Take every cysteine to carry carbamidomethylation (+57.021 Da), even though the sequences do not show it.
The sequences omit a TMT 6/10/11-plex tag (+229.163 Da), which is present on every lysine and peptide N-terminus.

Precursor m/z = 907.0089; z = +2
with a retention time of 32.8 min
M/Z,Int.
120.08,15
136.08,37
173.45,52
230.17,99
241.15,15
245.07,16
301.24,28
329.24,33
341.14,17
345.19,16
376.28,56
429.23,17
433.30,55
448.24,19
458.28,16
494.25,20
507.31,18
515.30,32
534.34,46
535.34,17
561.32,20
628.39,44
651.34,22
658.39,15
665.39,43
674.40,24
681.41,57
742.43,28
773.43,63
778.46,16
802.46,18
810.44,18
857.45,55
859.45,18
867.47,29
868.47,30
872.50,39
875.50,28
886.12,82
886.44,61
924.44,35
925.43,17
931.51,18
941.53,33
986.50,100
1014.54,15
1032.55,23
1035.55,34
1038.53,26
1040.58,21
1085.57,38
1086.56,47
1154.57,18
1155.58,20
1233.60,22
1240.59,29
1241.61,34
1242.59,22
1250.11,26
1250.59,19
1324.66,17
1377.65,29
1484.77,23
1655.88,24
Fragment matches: 376.28 [y1 +K] | 507.31 [y2 +M] | 665.39 [y4 +GT] | 778.46 [y5 +L] | 941.53 [y6 +Y] | 1484.77 [y11] | 329.24 [b1 +V] | 658.39 [b4 +SLE] | 773.43 [b5 +D] | 872.50 [b6 +V] | 1035.55 [b7 +Y] | 301.24 [a1] | 136.08 [imm(Y)] | 230.17 [intact tag]
Peptide candidates:
1) VSLEDVYLGTMK | 0.99
Elemental formula: C76[13C]8H139N15[15N]2O24S; Monoisotopic mass: 1812.0109 Da; Error: -4.2 ppm; Intensity explained: 27%; Bonds covered: 8 of 11; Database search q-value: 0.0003; Residues whose order the peaks leave open: S2-E4, G9-T10

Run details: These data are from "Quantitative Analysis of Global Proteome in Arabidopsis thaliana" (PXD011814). This one is from Arabidopsis thaliana. Recorded for this sample: material: seedling. The digestion used trypsin. Acquired on Q Exactive with HCD.